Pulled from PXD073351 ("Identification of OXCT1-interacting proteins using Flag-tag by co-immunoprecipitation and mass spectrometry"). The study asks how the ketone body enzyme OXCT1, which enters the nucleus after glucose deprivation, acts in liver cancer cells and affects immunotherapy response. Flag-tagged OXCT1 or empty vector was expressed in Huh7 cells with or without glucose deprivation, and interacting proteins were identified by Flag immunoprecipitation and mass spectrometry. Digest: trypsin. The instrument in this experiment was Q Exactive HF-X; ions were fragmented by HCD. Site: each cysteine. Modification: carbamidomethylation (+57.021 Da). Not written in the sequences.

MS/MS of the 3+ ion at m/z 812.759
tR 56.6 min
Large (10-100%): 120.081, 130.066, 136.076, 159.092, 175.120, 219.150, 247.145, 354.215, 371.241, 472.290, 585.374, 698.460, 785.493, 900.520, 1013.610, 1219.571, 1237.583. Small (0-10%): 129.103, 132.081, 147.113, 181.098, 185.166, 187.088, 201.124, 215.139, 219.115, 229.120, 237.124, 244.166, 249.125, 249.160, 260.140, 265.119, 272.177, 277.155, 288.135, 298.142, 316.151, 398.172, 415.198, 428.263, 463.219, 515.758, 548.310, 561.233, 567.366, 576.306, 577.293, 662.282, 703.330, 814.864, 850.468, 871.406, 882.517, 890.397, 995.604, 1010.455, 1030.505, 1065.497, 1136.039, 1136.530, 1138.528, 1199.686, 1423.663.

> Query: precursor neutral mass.
The neutral mass is 2435.255 Da, from (m/z − 1.00728) × 3.

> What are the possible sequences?
VFTDLKN[Deamidated]MDATWLDSLLTPVR - 90%

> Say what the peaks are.
175.120 is y1; 371.241 is y3; 472.290 is y4; 585.374 is y5; 698.460 is y6; 785.493 is y7; 900.520 is y8; 1013.610 is y9; 1199.686 is y10; 247.145 is b2; 463.219 is b4; 576.306 is b5; 1065.497 is b9; 1136.530 is b10; 1237.583 is b11; 1423.663 is b12; 354.215 is y3-NH3; 567.366 is y5-H2O; 882.517 is y8-H2O; 1219.571 is b11-H2O; 703.330 is b12-H2O^2; 219.150 is a2; 548.310 is a5; 201.124 is internal-SL; 215.139 is internal-LT; 229.120 is internal-DL; 249.125 is internal-FT; 260.140 is internal-TW-CO; 288.135 is internal-TW; 298.142 is internal-LDS-H2O; 316.151 is internal-LDS; 415.198 is internal-WLD; 120.081 is imm(F); 159.092 is imm(W)

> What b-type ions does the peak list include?
b2, b4, b5, b9, b10, b11 and b12.

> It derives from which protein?
Interferon regulatory factor 1 (IRF1, P10914), residues 294 to 314.